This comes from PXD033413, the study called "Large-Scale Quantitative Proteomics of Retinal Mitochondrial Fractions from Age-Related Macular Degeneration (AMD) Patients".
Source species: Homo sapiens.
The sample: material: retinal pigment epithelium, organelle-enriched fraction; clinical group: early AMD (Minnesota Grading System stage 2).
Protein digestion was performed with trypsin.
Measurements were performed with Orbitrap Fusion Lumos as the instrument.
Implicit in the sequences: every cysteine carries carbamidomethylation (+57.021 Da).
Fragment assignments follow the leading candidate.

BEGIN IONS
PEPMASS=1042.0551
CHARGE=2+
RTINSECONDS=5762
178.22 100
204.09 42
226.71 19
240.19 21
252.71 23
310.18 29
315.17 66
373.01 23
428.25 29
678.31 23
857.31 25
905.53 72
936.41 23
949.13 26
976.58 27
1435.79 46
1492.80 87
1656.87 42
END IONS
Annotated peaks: 315.17 b3, 428.25 b4, 905.53 y8, 976.58 y9, 1435.79 y13, 1492.80 y14
Match: SVQLYGPTNFAPVINHVAR
How sure: very likely, 90%
Formula: C95H147N27O26
Monoisotopic mass: 2082.1011 Da
Precursor mass error: -2.6 ppm
Backbone bonds with an ion: 6 of 18
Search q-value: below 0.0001
Order taken from the database: S1-Q3, P7-F10, P12-R19